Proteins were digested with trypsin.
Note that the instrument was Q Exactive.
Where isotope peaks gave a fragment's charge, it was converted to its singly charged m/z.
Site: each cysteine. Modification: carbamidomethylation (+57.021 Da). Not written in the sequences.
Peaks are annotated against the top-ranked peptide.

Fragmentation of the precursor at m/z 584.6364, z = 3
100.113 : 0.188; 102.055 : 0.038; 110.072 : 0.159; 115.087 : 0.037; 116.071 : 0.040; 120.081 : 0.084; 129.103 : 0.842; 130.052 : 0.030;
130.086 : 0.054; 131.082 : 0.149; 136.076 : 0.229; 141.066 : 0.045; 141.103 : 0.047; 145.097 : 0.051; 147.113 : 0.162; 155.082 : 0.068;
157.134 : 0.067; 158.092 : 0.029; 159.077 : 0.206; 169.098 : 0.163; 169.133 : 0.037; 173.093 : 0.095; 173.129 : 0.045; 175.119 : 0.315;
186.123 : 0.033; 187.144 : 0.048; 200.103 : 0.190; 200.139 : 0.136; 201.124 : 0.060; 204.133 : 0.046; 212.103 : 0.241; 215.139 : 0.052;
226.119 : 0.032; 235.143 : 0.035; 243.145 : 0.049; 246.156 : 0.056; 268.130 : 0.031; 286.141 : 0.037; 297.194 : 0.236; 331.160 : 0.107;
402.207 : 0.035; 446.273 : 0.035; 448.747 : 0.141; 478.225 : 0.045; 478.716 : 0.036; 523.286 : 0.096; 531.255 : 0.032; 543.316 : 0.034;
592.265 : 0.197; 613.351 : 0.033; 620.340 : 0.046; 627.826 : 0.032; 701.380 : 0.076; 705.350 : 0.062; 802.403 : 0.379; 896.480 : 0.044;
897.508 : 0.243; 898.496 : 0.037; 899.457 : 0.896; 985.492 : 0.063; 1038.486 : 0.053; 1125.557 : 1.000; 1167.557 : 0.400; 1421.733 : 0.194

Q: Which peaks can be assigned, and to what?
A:
175.119: y1 +R
478.225: y4 +ESS
592.265: y5 +N
705.350: y6 +L
802.403: y7 +P
899.457: y8 +P
1125.557: y10 +PE
1421.733: y13 +PAK
159.077: b2 +AS
331.160: b4 +AT
158.092: y1-17
141.066: b2-18
212.103: b3-18
131.082: a2
141.103: internal PA-28
145.097: internal AT-28
155.082: internal AT-18
169.098: internal PA
173.093: internal AT
200.139: internal AK
297.194: internal PAK
523.286: internal PAKPE
620.340: internal PAKPEP
102.055: immonium E

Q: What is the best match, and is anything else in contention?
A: ASATPAKPEPPLNESSR
How sure: firm, 99%
Alternative assignments: -

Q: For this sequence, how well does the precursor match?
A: Calculated m/z 584.6356 implies an error of +1.4 ppm.

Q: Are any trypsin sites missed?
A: Missed cleavages: none.

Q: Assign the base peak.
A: At m/z 1125.557: y10, corresponding to the last 10 residues (PEPPLNESSR), charge 1+.